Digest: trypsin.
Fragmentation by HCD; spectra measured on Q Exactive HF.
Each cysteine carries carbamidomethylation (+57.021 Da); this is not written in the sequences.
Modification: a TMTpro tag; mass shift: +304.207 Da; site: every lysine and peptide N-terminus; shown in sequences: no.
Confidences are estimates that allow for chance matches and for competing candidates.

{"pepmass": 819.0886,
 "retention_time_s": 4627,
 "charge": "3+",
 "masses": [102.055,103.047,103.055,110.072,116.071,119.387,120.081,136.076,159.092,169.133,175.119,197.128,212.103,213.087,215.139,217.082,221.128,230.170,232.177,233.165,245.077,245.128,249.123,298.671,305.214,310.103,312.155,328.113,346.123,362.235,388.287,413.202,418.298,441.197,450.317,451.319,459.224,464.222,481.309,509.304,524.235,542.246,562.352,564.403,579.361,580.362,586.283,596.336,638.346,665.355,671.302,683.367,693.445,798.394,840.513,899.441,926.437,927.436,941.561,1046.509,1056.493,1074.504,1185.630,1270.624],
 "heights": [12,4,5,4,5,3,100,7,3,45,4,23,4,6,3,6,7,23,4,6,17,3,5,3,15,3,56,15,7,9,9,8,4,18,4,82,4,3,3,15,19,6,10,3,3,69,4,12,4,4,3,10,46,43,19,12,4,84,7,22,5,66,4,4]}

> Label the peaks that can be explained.
y1 +K: 451.319
y2 +E: 580.362
y3 +L: 693.445
y4 +F: 840.513
y5 +T: 941.561
y7 +DE: 1185.630
b1 +G: 362.235
b2 +F: 509.304
b3 +S: 596.336
b4 +S: 683.367
b5 +D: 798.394
b6 +E: 927.436
b7 +F: 1074.504
b9 +PV: 1270.624
y2-H2O: 562.352
b4-H2O: 665.355
b7-H2O: 1056.493
a2: 481.309
a6: 899.441
a7: 1046.509
PV-CO internal: 169.133
PV internal: 197.128
DE-CO internal: 217.082
TF-CO internal: 221.128
DE internal: 245.077
FP internal: 245.128
TF internal: 249.123
PVD internal: 312.155
DET-H2O internal: 328.113
DET internal: 346.123
PVDE internal: 441.197
FPVD internal: 459.224
PVDET internal: 542.246
imm. E: 102.055
imm. F: 120.081
cleaved tag: 305.214

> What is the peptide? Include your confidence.
- GFSSDEFPVDETFLEK | 99%